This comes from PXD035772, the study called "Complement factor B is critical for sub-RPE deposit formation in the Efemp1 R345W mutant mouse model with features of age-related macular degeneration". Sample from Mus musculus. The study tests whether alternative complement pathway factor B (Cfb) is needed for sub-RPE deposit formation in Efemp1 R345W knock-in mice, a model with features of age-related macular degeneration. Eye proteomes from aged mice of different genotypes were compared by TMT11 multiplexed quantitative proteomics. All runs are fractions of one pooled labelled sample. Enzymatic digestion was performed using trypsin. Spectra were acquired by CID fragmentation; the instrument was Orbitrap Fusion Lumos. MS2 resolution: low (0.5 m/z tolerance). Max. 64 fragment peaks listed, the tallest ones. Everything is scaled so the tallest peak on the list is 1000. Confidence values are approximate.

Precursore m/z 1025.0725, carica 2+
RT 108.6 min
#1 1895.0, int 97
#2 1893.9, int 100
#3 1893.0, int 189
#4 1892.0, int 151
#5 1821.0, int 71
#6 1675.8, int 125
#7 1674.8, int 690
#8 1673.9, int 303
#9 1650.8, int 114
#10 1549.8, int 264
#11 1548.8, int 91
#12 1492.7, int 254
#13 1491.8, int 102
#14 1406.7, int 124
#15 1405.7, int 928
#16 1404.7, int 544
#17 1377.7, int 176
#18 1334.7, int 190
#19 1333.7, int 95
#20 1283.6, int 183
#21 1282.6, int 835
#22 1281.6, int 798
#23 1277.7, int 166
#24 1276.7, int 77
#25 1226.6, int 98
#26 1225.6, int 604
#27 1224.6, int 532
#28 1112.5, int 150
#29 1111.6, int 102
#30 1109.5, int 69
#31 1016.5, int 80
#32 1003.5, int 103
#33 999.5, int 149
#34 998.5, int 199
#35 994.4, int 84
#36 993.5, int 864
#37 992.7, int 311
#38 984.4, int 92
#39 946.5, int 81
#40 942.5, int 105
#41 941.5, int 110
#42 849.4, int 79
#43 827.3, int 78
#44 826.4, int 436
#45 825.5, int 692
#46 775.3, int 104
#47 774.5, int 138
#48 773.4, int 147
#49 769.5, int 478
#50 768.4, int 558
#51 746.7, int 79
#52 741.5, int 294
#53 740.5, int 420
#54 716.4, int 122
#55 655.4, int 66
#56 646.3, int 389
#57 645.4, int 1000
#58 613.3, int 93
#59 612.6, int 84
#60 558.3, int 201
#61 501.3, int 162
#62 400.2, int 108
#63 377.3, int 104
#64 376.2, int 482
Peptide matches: {"[TMT6plex]-GLTGPIGP[Oxidation]P[Oxidation]GPAGAPGDK[TMT6plex]": 0.90}
Modifications: a TMT 6/10/11-plex tag on the N-terminus, oxidation on P8, oxidation on P9 and a TMT 6/10/11-plex tag on K18
Molecular formula: C85[13C]8H151N21[15N]2O28
Theoretical neutral mass: 2048.1308 Da
Mass error: -0.2 ppm
Share of listed intensity explained: 50%
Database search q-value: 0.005
Source protein: Collagen alpha-1(I) chain (Col1a1, P11087)
Position in protein: 753-770
Neutral mass: 2048.130 Da
Order taken from the database: G1-L2, P11-A12, P15-D17
Annotated peaks:
376.2	y1
377.3	y1 isotope
400.2	b2
501.3	b3
558.3	b4
613.3	y11++
645.4	y4
646.3	y4 isotope
655.4	b5
716.4	y5
740.5	a6
746.7	y14++
768.4	b6
773.4	y6
825.5	b7
826.4	b7 isotope
941.5	y8
998.5	y9
999.5	y9 isotope
1111.6	y10
1224.6	y11
1276.7	b12
1281.6	y12
1333.7	b13
1377.7	y13-NH3
1404.7	b14
1491.8	y14
1548.8	y15
1673.9	b17